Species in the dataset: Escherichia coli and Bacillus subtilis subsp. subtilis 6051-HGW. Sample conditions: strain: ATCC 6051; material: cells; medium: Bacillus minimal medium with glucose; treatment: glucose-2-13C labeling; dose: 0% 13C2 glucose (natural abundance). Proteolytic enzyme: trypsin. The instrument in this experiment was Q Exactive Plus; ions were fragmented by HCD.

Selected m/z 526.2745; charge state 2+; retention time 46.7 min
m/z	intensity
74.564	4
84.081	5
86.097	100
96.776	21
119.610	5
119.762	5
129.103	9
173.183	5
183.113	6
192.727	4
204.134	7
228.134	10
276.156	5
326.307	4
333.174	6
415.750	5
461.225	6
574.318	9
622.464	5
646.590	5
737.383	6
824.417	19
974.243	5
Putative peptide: INSYLQEGK
Reliability: confident
PTMs: none | Monoisotopic mass: 1050.5346 Da | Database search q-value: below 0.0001 | Protein: Flagellar protein FliL (fliL, P23452) | Location: 120-128 | Taxon: Bacillus subtilis | Residues whose order the peaks leave open: I1-N2, L5-Q6, G8-K9
Annotation:
84.081 K-NH3 immonium
86.097 L/I immonium
129.103 y1-H2O
204.134 y2
228.134 b2
333.174 y3
574.318 y5
737.383 y6
824.417 y7